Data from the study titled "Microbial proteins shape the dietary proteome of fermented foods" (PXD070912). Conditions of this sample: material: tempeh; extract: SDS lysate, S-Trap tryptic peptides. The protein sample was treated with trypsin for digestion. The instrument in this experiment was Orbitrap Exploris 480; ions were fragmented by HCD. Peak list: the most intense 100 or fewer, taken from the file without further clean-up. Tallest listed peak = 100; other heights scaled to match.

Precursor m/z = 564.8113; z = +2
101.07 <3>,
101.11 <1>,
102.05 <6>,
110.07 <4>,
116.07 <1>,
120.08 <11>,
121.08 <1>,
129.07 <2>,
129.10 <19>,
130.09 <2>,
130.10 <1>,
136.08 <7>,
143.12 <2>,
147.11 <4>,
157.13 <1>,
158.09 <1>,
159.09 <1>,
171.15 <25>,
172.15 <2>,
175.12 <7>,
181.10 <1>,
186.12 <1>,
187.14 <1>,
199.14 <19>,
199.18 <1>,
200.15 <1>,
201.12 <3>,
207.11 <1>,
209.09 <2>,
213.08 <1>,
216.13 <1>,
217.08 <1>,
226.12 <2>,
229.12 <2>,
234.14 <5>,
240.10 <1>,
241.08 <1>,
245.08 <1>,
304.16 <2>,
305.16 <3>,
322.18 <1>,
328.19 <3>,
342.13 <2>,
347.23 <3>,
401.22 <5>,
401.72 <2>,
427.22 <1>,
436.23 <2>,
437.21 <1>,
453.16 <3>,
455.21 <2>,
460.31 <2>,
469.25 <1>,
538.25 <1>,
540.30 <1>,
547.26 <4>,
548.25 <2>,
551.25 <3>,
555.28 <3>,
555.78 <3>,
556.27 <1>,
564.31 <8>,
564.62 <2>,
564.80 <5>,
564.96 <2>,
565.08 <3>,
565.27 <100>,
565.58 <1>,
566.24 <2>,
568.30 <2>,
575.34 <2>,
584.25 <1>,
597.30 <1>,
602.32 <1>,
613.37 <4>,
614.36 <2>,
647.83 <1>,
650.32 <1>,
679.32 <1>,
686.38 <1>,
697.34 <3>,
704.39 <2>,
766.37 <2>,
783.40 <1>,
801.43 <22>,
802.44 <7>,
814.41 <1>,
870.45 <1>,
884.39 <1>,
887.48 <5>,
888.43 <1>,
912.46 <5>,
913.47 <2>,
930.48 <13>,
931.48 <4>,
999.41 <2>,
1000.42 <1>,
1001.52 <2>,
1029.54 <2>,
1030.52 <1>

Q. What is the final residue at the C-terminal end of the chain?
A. Lysine, K.

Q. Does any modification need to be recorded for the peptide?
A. No, none.

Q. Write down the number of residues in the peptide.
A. Residues: 10.

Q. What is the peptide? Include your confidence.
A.
1) VVEPEDIISK | firm

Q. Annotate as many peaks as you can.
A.
101.11,imm K
102.05,imm E
129.10,y1-H2O
130.09,y1-NH3
130.10,y1-H2O M+1
147.11,y1
171.15,a2
172.15,a2 M+1
199.14,b2
200.15,b2 M+1
201.12,internal IS
216.13,y2-H2O
217.08,internal ED-CO
229.12,internal VE
234.14,y2
245.08,internal ED
328.19,b3
342.13,internal PED
347.23,y3
401.22,y7++
401.72,y7++ M+1
455.21,internal VEPE
460.31,y4
568.30,internal PEDII
575.34,y5
704.39,y6
801.43,y7
802.44,y7 M+1
912.46,y8-H2O
913.47,y8-H2O M+1
930.48,y8
931.48,y8 M+1
1029.54,y9

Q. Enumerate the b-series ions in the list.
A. b2 and b3.